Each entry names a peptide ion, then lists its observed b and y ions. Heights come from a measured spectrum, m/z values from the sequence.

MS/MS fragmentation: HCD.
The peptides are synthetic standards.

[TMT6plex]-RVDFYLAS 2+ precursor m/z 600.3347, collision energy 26
106.050/30 y1,177.087/130 y2,290.171/30 y3,374.221/70 b4 2+
386.271/20 b1,455.753/320 b5 2+,512.295/849 b6 2+,547.813/999 b7 2+
747.435/50 b4,910.498/200 b5,1023.582/180 b6,1094.620/10 b7

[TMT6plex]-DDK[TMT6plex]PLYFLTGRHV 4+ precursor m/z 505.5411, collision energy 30
118.086/10 y1,255.145/20 y2,285.161/100 y5 2+,341.703/70 y6 2+
345.197/10 b1,409.245/330 b3 2+,415.238/40 y7 2+,457.771/40 b4 2+
460.224/30 b2,468.268/170 y4,496.769/20 y8 2+,514.313/879 b5 2+
569.315/549 y5,589.006/30 b11 3+,595.845/999 b6 2+,634.693/60 b12 3+
669.379/480 b7 2+,682.399/200 y6,725.921/50 b8 2+,829.468/70 y7
992.531/10 y8

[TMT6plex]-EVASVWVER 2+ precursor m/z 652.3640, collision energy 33
175.119/999 y1,304.162/70 y2,359.213/529 b1,403.230/50 y3
458.281/280 b2,529.318/170 b3,589.309/80 y4,616.350/320 b4
688.378/70 y5,715.419/729 b5,775.410/130 y6,846.447/300 y7
901.498/420 b6,945.515/360 y8,1000.567/210 b7,1129.609/260 b8

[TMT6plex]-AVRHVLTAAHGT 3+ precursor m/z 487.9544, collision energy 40
120.066/50 y1,177.087/20 y2,278.692/40 b3 2+,301.207/80 b1
314.146/60 y3,347.222/50 b4 2+,396.756/90 b5 2+,400.276/20 b2
453.298/170 b6 2+,503.822/500 b7 2+,539.340/999 b8 2+,556.377/20 b3
574.859/589 b9 2+,1077.673/20 b8,1148.710/10 b9

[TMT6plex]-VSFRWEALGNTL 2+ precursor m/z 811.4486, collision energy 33
132.102/40 y1,233.150/390 y2,329.239/529 b1,347.193/50 y3
404.214/30 y4,416.271/120 b2,517.298/100 y5,517.785/490 b6 2+
553.303/270 b7 2+,563.339/50 b3,588.335/70 y6,609.845/410 b8 2+
638.356/250 b9 2+,695.377/959 b10 2+,717.378/10 y7,719.440/90 b4
745.901/999 b11 2+,903.457/20 y8,905.519/20 b5,1034.562/100 b6
1059.558/30 y9,1105.599/90 b7,1206.627/50 y10,1218.683/120 b8
1275.705/90 b9,1293.659/270 y11,1389.748/80 b10

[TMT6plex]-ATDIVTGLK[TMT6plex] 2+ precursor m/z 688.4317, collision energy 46
301.207/180 b1,376.276/150 y1,402.255/70 b2,489.360/40 y2
517.282/999 b3,546.381/90 y3,630.366/190 b4,647.429/90 y4
729.434/70 b5,746.497/30 y5,830.482/20 b6,859.581/10 y6
887.504/30 b7